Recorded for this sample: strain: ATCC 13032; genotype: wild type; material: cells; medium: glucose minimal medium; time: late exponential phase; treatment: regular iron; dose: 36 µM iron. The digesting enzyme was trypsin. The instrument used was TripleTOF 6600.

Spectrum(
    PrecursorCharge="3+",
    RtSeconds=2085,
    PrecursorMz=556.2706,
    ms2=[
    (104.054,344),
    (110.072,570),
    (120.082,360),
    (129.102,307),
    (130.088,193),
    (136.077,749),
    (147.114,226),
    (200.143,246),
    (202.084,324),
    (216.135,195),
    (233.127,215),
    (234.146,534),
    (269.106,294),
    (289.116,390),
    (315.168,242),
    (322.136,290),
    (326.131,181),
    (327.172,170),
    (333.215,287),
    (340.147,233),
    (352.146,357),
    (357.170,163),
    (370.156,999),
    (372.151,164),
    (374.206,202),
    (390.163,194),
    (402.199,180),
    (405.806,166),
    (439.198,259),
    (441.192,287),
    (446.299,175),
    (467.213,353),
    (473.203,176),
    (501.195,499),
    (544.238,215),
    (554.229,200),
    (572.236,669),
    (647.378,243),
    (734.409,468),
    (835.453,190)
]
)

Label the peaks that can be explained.
y1: 147.114
y2: 234.146
y3: 333.215
y4: 446.299
y6: 647.378
y7: 734.409
y8: 835.453
b3: 370.156
b4: 501.195
b5: 572.236
b10^2: 554.229
y1-H2O: 129.102
y1-NH3: 130.088
y2-H2O: 216.135
b3-H2O: 352.146
a4: 473.203
a5: 544.238
int(SN): 202.084
int(HM): 269.106
int(SSN): 289.116
int(SNI): 315.168
int(HMA): 340.147
int(TSSN): 390.163
int(SSNI): 402.199
int(THMA): 441.192
imm(M): 104.054
imm(H): 110.072
imm(Y): 136.077

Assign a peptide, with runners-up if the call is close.
  MTHMAPYTSSNIVSK: firm

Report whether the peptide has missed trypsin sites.
No missed cleavages.

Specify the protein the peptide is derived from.
Predicted membrane components of an uncharacterized iron-regulated ABC-type transporter SufB (Cgl1564, Q8NQ75), residues 347 to 361.

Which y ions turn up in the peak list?
y1, y2, y3, y4, y6, y7 and y8.